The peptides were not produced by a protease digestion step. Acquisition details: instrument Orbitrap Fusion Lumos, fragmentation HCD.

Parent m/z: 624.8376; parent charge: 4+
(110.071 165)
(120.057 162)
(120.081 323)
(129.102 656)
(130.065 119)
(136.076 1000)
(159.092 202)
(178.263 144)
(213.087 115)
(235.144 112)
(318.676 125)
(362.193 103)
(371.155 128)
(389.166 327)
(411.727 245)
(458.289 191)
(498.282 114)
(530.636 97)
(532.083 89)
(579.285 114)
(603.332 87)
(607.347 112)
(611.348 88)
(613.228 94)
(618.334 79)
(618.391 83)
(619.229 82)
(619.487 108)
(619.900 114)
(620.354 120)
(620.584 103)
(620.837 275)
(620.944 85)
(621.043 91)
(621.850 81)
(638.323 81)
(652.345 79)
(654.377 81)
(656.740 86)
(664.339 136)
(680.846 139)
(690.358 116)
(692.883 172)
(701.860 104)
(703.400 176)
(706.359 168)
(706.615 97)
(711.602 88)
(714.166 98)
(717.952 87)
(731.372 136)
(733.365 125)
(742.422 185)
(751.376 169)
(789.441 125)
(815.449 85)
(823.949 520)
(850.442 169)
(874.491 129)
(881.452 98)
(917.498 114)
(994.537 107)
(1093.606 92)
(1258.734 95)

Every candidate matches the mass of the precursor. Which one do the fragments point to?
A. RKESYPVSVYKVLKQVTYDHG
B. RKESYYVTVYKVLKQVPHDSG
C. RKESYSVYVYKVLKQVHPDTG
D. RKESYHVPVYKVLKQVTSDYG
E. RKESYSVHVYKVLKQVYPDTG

Candidate C. Matching b and y ions: 1 for A, 2 for B, 13 for C, 1 for D and 7 for E.

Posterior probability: 99%
Explained peaks:
m/z 389.166: y4
m/z 881.452: y8
m/z 994.537: y9 +L
m/z 1093.606: y10 +V
m/z 611.348: y11++ +K
m/z 692.883: y12++ +Y
m/z 742.422: y13++ +V
m/z 823.949: y14++ +Y
m/z 664.339: b5
m/z 751.376: b6 +S
m/z 850.442: b7 +V
m/z 638.323: b10++ +YVY
m/z 703.400: b17+++
m/z 371.155: y4-H2O
m/z 815.449: y14-NH3++
m/z 733.365: b6-H2O
m/z 620.584: prec-NH3++++
m/z 110.071: Imm-H
m/z 136.076: Imm-Y
m/z 620.837: prec-NH3++++ iso1